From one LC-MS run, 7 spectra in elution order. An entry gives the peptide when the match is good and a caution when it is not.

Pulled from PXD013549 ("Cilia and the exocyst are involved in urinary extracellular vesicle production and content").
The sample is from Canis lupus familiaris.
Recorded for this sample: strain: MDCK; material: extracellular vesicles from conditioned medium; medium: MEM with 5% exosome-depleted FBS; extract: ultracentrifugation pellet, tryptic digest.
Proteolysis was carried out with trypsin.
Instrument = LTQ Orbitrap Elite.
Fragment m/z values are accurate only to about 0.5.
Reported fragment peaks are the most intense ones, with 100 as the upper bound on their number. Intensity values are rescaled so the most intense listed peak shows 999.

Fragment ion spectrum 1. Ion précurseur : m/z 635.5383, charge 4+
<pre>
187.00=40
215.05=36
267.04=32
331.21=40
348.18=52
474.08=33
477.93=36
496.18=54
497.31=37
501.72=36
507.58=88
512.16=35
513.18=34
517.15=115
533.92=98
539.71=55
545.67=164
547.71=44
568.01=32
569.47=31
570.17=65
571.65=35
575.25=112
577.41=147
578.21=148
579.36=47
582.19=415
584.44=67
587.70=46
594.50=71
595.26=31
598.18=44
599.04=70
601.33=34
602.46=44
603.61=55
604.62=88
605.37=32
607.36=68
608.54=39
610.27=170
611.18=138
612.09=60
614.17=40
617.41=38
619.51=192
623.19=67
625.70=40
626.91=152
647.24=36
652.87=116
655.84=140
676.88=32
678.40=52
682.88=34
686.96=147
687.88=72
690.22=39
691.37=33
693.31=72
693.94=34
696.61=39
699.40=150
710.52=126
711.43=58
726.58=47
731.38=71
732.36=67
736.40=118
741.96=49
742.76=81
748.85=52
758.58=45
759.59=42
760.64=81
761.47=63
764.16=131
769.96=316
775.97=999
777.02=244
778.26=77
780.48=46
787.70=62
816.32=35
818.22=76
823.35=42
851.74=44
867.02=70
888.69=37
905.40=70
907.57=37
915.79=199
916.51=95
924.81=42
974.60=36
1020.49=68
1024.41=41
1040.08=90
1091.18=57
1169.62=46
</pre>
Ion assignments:
- y3 +SNK, 348.18
- y5 +NL, 575.25
- y6 +D, 690.22
- y8 +QS, 905.40
- y9 +D, 1020.49
- y12²⁺ +HSQ, 686.96
- y15²⁺ +ASN(deam), 823.35
- y16³⁺ +S, 578.21
- y17²⁺ +P, 915.79
- y21³⁺, 775.97
- b2 +DV, 215.05
- b5 +TEH, 582.19
- b6 +K, 710.52
- b12²⁺, 652.87
- b15³⁺ +SQD, 545.67
- b18³⁺ +QSD, 655.84
- b19²⁺ +N, 1040.08
- y21-H2O³⁺, 769.96
- b17-H2O²⁺, 916.51
- b14²⁺ or b21³⁺, 760.64
- b6+i, 711.43
Best match: DVTEHKPSASN(deam)HSQDQSDNLSNK [good]
Theoretical neutral mass: 2538.1219 Da | Residues the ladder does not order: D1-V2, T3-H5, A9-N11, S13-Q14, Q16-S17, S21-K23

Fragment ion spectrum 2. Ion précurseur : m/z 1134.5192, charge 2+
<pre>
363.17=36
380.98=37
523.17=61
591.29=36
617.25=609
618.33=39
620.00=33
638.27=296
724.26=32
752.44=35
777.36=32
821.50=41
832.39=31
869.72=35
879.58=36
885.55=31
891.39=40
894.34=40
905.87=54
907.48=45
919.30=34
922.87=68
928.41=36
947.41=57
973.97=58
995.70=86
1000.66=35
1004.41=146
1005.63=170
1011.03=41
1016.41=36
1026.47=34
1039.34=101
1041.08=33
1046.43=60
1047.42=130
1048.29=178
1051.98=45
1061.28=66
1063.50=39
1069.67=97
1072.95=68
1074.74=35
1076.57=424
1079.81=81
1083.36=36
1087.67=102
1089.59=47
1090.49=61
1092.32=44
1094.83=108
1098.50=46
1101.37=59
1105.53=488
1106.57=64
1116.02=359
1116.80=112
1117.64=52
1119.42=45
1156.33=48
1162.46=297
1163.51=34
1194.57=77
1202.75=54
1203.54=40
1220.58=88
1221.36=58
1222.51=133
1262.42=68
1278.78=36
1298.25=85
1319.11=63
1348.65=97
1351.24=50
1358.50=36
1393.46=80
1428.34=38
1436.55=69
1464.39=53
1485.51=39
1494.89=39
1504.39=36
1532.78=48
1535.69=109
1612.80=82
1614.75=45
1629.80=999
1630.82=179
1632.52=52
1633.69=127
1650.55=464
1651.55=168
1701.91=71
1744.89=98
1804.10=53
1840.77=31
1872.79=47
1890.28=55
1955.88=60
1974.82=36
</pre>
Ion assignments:
- y5, 617.25
- y8 +SQD, 947.41
- y10 +SA, 1105.53
- y11 +D, 1220.58
- y12 +Q, 1348.65
- y14 +AL, 1532.78
- y15 +P, 1629.80
- y16 +D, 1744.89
- y17 +Q, 1872.79
- y18²⁺ +H, 1005.63
- y19²⁺ +A, 1041.08
- y20²⁺ +A, 1076.57
- b5, 523.17
- b6 +D, 638.27
- b9 +PAL, 919.30
- b10 +Q, 1047.42
- b11 +D, 1162.46
- b15, 1535.69
- b16 +D, 1650.55
- b19 +PAH, 1955.88
- y15-NH3, 1612.80
- b16-NH3, 1633.69
- a9, 891.39
- y5+i, 618.33
- y10+i, 1106.57
- b11+i, 1163.51
- y15+i, 1630.82
- b16+i, 1651.55
Best match: DAAHQDPALQDSASQDPAHHR isolated at M+1 [firm]
Theoretical neutral mass: 2266.0111 Da | Species: Canis lupus | Residues the ladder does not order: A8-L9, S12-A13, S14-Q15, P17-H19, H20-R21

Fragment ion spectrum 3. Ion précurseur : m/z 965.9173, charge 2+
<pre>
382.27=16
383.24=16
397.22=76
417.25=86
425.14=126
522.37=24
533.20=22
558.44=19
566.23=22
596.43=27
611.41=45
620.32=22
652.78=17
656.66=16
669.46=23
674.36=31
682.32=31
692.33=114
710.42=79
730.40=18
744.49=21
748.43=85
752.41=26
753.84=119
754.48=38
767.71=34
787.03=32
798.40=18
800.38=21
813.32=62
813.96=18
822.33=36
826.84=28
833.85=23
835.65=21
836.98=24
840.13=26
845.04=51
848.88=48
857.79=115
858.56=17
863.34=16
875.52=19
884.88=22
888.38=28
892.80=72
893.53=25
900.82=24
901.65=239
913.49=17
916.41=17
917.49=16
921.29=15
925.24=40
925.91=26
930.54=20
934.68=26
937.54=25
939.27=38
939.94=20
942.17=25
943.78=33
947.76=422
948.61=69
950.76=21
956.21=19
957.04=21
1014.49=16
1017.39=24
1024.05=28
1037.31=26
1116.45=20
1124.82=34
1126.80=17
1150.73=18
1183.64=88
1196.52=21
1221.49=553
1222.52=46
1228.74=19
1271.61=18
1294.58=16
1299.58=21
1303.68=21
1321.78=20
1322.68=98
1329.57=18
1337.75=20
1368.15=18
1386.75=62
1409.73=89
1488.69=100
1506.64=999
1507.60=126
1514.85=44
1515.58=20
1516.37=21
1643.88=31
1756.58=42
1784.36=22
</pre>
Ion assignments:
- y3 +LER, 417.25
- y6 +ESD, 748.43
- y11, 1221.49
- y11²⁺, 611.41
- y12 +T, 1322.68
- y13 +S, 1409.73
- y14 +P, 1506.64
- y14²⁺, 753.84
- y15 +H, 1643.88
- y16²⁺ +A, 857.79
- b4, 425.14
- b5 +P, 522.37
- b7 +ST, 710.42
- b12, 1183.64
- b15 +ESD, 1514.85
- y14-H2O, 1488.69
- b7-H2O, 692.33
- a4, 397.22
- a7, 682.32
- parent-H2O²⁺, 957.04
- y11+i, 1222.52
- y14+i, 1507.60
Best match: SEAHPSTPSSSDESDLER [firm]
Theoretical neutral mass: 1929.8188 Da | Cleavage: one end was not made by the enzyme | Residues the ladder does not order: S1-E2, P8-D12, E13-D15, L16-R18

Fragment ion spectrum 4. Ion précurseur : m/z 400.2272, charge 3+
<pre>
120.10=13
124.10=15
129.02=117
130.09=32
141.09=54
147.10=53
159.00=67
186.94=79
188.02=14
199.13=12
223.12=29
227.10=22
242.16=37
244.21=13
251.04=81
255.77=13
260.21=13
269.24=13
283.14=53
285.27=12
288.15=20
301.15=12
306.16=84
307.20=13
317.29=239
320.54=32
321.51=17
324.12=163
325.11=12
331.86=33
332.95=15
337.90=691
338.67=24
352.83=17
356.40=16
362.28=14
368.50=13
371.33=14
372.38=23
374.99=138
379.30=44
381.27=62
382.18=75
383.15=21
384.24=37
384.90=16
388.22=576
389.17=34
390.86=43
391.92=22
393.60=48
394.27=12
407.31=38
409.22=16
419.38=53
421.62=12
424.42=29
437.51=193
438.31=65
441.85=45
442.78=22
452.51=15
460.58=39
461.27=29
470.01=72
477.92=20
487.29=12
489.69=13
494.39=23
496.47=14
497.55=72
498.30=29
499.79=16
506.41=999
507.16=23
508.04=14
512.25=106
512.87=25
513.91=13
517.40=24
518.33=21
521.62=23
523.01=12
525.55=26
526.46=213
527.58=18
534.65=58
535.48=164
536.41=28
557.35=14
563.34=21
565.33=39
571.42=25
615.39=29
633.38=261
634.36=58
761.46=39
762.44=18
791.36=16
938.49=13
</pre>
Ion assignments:
- y1 +K, 147.10
- y3 +FL, 407.31
- y5 +PE, 633.38
- y5²⁺, 317.29
- y6 +K, 761.46
- y7²⁺ +L, 437.51
- y8²⁺ +H, 506.41
- y8³⁺, 337.90
- b3 +GEH, 324.12
- b5 +LK, 565.33
- b5²⁺, 283.14
- b9²⁺, 526.46
- y1-H2O, 129.02
- y2-H2O, 242.16
- y5-H2O, 615.39
- y9-H2O³⁺, 374.99
- b3-H2O, 306.16
- y5+i, 634.36
- y6+i, 762.44
Best match: GEHLKPEFLK isolated at M+1 [firm]
Theoretical neutral mass: 1196.6554 Da | Residues the ladder does not order: G1-E2, P6-E7, F8-L9

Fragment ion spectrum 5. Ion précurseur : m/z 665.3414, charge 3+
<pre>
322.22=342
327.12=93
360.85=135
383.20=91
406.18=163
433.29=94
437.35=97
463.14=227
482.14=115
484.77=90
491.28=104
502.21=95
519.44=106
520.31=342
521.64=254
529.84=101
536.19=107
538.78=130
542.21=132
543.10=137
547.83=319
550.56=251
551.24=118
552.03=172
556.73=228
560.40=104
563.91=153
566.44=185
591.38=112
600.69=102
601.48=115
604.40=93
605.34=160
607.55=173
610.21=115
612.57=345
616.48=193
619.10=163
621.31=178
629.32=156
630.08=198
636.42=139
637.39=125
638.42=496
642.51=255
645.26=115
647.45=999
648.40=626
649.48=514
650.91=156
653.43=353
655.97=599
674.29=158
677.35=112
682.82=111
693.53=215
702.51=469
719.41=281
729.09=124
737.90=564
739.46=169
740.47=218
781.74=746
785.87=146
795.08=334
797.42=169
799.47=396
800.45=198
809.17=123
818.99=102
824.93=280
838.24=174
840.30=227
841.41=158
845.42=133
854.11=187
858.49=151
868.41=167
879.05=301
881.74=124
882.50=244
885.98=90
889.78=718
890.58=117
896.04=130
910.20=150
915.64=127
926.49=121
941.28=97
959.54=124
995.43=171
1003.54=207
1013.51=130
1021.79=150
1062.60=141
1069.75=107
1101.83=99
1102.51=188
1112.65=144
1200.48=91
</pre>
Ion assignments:
- y4, 406.18
- y5 +G, 463.14
- y6 +G, 520.31
- y7 +A, 591.38
- y9 +AG, 719.41
- y10 +Y, 882.50
- y11²⁺ +V, 491.28
- b9, 926.49
- b10 +S, 1013.51
- b11 +V, 1112.65
- b12²⁺ +Y, 638.42
- b14²⁺ +AG, 702.51
- b15²⁺ +A, 737.90
- b17²⁺ +GG, 795.08
- b11-H2O²⁺, 547.83
Best match: (cam)-VRPISSSAASVYAGAGGSGSR [tentative]

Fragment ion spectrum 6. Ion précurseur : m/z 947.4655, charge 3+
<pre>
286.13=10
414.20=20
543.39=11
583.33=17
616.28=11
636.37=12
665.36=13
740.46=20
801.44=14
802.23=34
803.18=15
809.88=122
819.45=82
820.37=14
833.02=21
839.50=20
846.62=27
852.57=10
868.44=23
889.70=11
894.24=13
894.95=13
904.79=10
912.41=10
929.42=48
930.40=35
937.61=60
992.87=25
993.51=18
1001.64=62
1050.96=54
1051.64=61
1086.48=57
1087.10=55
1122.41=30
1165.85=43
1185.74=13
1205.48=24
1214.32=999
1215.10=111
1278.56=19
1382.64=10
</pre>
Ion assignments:
- y8, 868.44
- y14, 1382.64
- y18²⁺, 937.61
- y19²⁺ +Q, 1001.64
- y20²⁺ +V, 1050.96
- y21²⁺ +A, 1086.48
- y22²⁺ +A, 1122.41
- y23²⁺ +S, 1165.85
- y24²⁺ +P, 1214.32
- y24³⁺, 809.88
- b8, 740.46
Best match: GDIQPSAAVQPLSH(cam)PSGSGEPEAQQPAK [speculative]

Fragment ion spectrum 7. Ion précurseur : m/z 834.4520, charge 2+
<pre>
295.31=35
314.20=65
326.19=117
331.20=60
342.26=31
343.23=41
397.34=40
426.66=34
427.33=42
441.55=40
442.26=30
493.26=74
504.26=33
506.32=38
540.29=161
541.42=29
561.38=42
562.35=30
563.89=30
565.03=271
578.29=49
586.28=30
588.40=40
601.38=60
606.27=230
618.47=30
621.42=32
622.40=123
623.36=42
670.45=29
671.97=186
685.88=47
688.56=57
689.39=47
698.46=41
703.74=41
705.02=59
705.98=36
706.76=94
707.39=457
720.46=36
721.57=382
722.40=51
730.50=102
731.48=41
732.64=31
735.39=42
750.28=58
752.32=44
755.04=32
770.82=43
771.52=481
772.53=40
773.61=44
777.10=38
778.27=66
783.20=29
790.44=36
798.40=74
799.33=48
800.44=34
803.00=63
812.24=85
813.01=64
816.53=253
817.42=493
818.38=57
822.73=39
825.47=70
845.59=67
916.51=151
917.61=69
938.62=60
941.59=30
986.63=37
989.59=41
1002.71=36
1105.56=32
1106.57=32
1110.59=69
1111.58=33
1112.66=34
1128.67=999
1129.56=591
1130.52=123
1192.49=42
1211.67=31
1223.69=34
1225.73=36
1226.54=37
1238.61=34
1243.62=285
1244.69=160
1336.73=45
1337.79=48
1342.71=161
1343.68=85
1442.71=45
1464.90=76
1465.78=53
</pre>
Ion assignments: no assignments
Best match: unassigned